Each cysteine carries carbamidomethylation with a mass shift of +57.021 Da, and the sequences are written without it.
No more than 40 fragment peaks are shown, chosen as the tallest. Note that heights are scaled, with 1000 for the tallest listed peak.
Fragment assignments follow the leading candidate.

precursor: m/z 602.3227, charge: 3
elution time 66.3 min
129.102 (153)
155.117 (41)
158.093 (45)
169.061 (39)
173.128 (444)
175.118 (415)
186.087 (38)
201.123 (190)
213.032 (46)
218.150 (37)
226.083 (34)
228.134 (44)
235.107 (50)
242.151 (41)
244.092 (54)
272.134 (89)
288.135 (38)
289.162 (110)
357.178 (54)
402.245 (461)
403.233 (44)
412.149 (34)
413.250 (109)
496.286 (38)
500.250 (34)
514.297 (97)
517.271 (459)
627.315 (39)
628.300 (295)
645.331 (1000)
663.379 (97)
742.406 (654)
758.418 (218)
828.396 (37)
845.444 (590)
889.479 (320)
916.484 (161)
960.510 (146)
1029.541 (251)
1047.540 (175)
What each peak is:
- y1 +R, 175.118
- y2 +N, 289.162
- y3 +L, 402.245
- y4 +D, 517.271
- y5 +Q, 645.331
- y6 +I, 758.418
- y7 +S, 845.444
- y8 +A, 916.484
- b4, 413.250
- b5 +T, 514.297
- b7 +ID, 742.406
- b8 +F, 889.479
- b9 +A, 960.510
- b10 +S, 1047.540
- y1-NH3, 158.093
- y2-NH3, 272.134
- y4-NH3, 500.250
- y5-H2O, 627.315
- y5-NH3, 628.300
- b5-H2O, 496.286
- b10-H2O, 1029.541
- internal-VT-CO, 173.128
- internal-GQ, 186.087
- internal-VT, 201.123
- internal-QV, 228.134
- internal-IQ, 242.151
- internal-QD, 244.092
- internal-IQD, 357.178
Putative peptide: KGQVTIDFASIQDLNR - secure
Modified residues: none | Bonds covered: 11 of 15 | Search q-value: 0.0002 | Neutral mass: 1803.946 Da

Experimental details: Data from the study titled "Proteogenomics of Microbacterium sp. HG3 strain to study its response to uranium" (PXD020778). Biological source: Microbacterium sp. Sample details: strain: HG3. Protease for the digest: trypsin. Spectrometer: Q Exactive HF.